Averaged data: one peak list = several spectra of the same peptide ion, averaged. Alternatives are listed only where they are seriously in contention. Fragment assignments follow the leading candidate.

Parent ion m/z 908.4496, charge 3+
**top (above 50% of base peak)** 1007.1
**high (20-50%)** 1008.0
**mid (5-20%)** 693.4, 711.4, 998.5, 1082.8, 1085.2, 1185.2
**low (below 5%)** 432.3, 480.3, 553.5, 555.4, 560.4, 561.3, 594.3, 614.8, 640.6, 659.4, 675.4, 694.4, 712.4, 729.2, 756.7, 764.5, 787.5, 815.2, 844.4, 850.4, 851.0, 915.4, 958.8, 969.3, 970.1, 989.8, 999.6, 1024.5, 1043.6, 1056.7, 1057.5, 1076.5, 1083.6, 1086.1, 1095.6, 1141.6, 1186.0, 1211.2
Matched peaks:
- 560.4: y4
- 659.4: y5
- 787.5: y6
- 729.2: y12++
- 815.2: y14++
- 850.4: y15++
- 1007.1: y18++
- 1056.7: y19++
- 1085.2: y20++
- 1185.2: y22++
- 555.4: b6
- 711.4: b8
- 1082.8: b22++
- 693.4: b8-H2O
- 561.3: y4 M+1
- 694.4: b8-H2O M+1
- 712.4: b8 M+1
Likeliest peptide: ASPVSLGVPSEATANNGQQQQVQEQR
Assignment confidence: 0.99
Modifications: none
Formula: C111H183N37O43
Theoretical neutral mass: 2722.3270 Da
Share of listed intensity explained: 68%
Bonds covered: 10 of 25
Protein match: Anti-sigma-E factor RseA (rseA, P0AFX7)

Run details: Sample source (organism): Escherichia coli. Fragmentation type: CID. Fragment tolerance: 0.5 m/z.